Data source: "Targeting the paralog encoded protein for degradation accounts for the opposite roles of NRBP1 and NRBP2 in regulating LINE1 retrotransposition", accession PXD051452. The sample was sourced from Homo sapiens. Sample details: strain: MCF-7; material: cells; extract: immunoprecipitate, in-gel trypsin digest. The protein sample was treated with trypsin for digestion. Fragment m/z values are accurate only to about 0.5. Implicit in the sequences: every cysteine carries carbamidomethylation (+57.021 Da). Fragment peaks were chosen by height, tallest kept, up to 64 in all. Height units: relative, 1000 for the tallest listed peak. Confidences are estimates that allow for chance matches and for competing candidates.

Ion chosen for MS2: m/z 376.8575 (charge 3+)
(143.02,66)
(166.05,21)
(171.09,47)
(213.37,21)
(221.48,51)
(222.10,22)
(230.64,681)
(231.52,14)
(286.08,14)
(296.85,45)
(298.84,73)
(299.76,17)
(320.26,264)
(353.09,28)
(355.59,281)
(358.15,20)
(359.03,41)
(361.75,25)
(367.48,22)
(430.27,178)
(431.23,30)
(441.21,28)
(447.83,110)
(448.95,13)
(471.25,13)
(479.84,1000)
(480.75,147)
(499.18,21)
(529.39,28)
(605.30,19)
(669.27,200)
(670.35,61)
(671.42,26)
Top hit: AVVHM(ox)DERR
ID confidence: 0.99
Precursor error: +0.1 ppm
Share of listed intensity explained: 70%
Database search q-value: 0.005
Protein's organism: Homo sapiens
Precursor neutral mass: 1127.551 Da
Stretches of unproven order: M5-D6, E7-R9
Annotation: 230.64 [y3++ +ERR], 361.75 [y5++ +M(ox)D], 430.27 [y6++ +H], 479.84 [y7++ +V], 320.26 [y7+++], 529.39 [y8++ +V], 171.09 [b2 +AV], 669.27 [b6], 143.02 [a2], 670.35 [b6 isotope]